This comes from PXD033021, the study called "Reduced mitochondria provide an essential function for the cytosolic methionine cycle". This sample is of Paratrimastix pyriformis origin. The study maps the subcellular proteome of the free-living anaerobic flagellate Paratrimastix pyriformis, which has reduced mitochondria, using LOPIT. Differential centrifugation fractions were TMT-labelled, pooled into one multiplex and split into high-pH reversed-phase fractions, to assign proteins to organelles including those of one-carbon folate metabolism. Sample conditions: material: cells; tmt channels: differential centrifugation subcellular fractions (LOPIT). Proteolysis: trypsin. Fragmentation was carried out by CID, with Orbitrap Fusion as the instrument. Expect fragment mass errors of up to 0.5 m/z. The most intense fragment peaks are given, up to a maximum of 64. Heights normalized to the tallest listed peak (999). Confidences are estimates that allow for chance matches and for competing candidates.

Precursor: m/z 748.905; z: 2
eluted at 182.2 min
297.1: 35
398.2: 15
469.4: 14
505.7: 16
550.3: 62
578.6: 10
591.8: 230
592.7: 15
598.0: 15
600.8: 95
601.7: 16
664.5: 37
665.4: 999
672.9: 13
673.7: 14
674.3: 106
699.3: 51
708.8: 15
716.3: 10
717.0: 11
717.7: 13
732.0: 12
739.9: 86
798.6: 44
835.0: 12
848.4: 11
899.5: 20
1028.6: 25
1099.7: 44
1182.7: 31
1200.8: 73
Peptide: (tmt)-VVWAITEATFM (prob. 99%)
Elemental formula: C68[13C]4H110N13[15N]O18S; Calculated mass: 1495.7948 Da; Intensity explained: 20%; Cleavages seen: 5 of 10; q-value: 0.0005; Protein match: Hydroxylamine reductase (PAPYR_8970, A0ABQ8U9F8); Protein's organism: Paratrimastix pyriformis; Measured neutral mass: 1495.795 Da; Specificity: one end was not made by the enzyme
What each peak is:
297.1: y2
398.2: y3
699.3: y6
739.9: precursor-H2O++
798.6: b5
899.5: b6
1028.6: b7
1099.7: b8
1182.7: b9-H2O
1200.8: b9